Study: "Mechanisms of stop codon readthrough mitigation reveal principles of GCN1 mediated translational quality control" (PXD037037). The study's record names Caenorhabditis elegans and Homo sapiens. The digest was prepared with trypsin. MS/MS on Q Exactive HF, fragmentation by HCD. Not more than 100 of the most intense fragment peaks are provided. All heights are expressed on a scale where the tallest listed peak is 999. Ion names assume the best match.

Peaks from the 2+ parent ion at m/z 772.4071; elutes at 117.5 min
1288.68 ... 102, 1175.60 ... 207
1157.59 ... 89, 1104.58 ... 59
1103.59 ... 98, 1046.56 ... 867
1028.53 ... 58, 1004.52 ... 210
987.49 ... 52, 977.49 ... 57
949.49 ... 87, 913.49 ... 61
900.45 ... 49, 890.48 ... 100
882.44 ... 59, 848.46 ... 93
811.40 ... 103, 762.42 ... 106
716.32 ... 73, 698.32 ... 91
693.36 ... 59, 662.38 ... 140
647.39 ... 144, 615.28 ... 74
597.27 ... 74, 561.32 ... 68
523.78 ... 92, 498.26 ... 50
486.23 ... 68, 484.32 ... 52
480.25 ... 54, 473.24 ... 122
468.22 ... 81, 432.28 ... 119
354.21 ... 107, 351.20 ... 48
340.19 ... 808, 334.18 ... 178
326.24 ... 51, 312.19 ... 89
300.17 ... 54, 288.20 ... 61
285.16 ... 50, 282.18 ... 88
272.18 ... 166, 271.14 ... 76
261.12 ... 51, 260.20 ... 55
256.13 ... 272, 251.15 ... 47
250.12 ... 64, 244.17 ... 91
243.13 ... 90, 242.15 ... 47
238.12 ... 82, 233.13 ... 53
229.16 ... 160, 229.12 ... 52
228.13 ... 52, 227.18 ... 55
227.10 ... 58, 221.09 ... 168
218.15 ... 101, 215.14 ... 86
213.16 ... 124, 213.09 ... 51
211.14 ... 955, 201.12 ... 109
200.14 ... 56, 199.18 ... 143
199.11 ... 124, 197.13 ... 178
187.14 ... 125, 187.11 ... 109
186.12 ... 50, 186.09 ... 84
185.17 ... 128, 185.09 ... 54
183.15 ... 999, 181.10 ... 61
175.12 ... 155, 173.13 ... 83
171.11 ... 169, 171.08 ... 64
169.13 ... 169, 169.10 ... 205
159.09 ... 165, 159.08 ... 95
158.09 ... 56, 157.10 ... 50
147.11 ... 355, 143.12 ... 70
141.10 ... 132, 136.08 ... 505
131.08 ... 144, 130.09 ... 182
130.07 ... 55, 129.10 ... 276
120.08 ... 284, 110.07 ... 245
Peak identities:
  147.11 y_1
  218.15 y_2
  432.28 y_4
  561.32 y_5
  662.38 y_6
  848.46 y_7
  949.49 y_8
  1046.56 y_9
  523.78 y_9 2+
  1175.60 y_10
  1288.68 y_11
  693.36 y_12 2+
  159.08 b_2
  256.13 b_3
  498.26 b_5
  882.44 b_8
  129.10 y_1-H2O
  130.09 y_1-NH3
  200.14 y_2-H2O
  201.12 y_2-NH3
  1028.53 y_9-H2O
  1157.59 y_10-H2O
  238.12 b_3-H2O
  351.20 b_4-H2O
  480.25 b_5-H2O
  131.08 a_2
  228.13 a_3
  282.18 APL internal
  340.19 PLE internal
  486.23 PTWT internal
  615.28 PTWTE internal
  716.32 PTWTET internal
  159.09 imm W
Shortlist:
1. SAPLEPTWTETLAK (prob. 99%)
Molecular formula: C70H110N16O23
Explained intensity: 37%
Bond coverage: 11 of 13
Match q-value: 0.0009
Species: Caenorhabditis elegans
Measured neutral mass: 1542.800 Da
Cleavage: one end was not made by the enzyme
Residues whose order the peaks leave open: S1-A2, T11-L12